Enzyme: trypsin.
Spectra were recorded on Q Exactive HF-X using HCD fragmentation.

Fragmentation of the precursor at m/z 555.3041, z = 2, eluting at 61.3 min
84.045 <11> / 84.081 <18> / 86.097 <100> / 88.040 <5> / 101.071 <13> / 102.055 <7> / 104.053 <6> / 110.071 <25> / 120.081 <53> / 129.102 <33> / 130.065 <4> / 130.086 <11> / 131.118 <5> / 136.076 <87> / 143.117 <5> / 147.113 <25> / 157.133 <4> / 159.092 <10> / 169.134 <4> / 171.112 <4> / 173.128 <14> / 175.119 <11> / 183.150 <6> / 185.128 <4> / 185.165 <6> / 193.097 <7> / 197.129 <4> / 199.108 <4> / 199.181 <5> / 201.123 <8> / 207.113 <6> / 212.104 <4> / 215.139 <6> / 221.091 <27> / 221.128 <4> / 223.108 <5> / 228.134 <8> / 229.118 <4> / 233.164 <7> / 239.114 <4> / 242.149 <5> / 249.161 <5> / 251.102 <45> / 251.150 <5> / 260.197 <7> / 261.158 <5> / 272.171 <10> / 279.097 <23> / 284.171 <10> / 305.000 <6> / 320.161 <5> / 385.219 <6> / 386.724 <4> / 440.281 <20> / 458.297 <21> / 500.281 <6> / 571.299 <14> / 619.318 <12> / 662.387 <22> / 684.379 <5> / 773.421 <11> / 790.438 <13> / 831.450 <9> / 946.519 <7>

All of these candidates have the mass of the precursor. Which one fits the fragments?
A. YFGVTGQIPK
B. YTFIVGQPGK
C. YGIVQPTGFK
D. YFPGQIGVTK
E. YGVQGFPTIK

The answer is YGVQGFPTIK, option E. How many b and y ions does each candidate match? 2 for A, 2 for B, 3 for C, 2 for D and 7 for E.

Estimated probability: 99%
Fragment assignments:
84.05  Q-NH3 immonium
84.08  K-NH3 immonium
86.10  L/I immonium
101.07  Q immonium
120.08  F immonium
129.10  y(1)-H2O
130.09  y(1)-NH3
136.08  Y immonium
147.11  y(1)
171.11  PT-CO internal
193.10  a(2)
197.13  TI-H2O internal
199.11  PT internal
215.14  TI internal
221.09  b(2)
228.13  VQ internal
260.20  y(2)
320.16  b(3)
386.72  y(7)-H2O²⁺
458.30  y(4)
662.39  y(6)
773.42  y(7)-NH3
790.44  y(7)